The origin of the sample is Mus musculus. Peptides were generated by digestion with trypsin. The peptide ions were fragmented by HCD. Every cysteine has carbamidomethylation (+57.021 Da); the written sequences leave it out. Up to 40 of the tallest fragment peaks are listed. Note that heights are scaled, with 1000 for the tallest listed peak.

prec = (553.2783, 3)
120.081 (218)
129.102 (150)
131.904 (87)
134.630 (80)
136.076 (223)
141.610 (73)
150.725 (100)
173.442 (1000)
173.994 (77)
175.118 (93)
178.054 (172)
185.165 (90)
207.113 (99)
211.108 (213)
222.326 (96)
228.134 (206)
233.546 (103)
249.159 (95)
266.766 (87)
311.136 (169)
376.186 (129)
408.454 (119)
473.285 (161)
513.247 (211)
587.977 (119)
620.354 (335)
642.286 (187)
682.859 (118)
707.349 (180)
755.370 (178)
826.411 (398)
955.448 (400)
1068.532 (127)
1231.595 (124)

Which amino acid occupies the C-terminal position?
It is lysine (K).

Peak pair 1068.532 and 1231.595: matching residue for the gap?
The gap is 163.063, which matches tyrosine (Y), residue mass 163.063.

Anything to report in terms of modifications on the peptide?
No, none.

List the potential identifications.
1. VQQAYLEALEHNDK (99%)

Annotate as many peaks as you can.
955.448 y8, 826.411 y7, 136.076 immonium Y, 211.108 b2-NH3, 513.247 y4, 228.134 b2, 642.286 y5, 707.349 y12-NH3^2, 755.370 y6, 129.102 y1-H2O, 376.186 y3, 1068.532 y9, 1231.595 y10

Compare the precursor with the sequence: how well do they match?
Compared with the calculated m/z (553.2775), the error amounts to +1.4 ppm.

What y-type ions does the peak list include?
y3, y4, y5, y6, y7, y8, y9 and y10.

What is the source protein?
GI:13385330 (1700010I14Rik, Q7TPG0), residues 334 to 347.